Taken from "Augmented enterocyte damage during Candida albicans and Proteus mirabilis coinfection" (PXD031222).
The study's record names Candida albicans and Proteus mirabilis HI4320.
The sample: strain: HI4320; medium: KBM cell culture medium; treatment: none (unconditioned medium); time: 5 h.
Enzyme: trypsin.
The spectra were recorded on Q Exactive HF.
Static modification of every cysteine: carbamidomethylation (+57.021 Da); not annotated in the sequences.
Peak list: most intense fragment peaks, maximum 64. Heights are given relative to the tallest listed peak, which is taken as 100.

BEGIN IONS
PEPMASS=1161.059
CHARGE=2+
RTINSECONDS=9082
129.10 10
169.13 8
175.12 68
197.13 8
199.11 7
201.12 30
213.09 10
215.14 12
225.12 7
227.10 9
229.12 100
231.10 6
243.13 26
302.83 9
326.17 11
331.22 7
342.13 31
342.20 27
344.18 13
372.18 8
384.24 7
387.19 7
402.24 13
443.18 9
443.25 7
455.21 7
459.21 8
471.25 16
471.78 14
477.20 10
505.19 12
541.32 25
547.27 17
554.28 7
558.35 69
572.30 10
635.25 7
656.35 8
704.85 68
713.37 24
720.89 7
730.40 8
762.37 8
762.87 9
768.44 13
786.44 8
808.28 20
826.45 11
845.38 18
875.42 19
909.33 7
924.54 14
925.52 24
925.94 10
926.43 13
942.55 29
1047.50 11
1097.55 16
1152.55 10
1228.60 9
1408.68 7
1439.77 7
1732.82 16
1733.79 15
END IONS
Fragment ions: b2 at 229.12; y4 at 558.35; y1 at 175.12; y12++ at 704.85; internal PED at 342.13; a2 at 201.12; y8 at 942.55; b3 at 342.20; internal EI at 243.13; y4-NH3 at 541.32; y6-NH3 at 713.37; y8-NH3 at 925.52; y15++ at 875.42; b4 at 471.25; y8-H2O at 924.54; internal IET at 344.18; internal EI-CO at 215.14; internal PEDY at 505.19; y7-NH3 at 826.45; internal IET-H2O at 326.17; y16++ at 925.94; internal ET-H2O at 213.09; b5 at 572.30; prec-NH3++ at 1152.55; internal TPED at 443.18; internal PE at 227.10; y13++ isotope at 762.87; y11-NH3 at 1228.60; y5-NH3 at 656.35; y13++ at 762.37; y6 at 730.40; internal EIE at 372.18; y12 at 1408.68; internal TP at 199.11; internal LNR at 384.24; a4 at 443.25; b5-H2O at 554.28; y2 at 331.22; internal EI-H2O at 225.12; internal ET at 231.10
Best candidate: VEIETPEDYMGDVIGDLNRR
Est. probability: 99%
Chemical formula: C98H157N27O36S
Intensity explained: 75%
Backbone bonds with an ion: 11 of 19
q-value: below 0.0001
Organism: Proteus mirabilis
Observed mass: 2320.103 Da
Stretches of unproven order: V1-E2, P6-E7, Y9-D12, V13-I14, G15-D16, L17-N18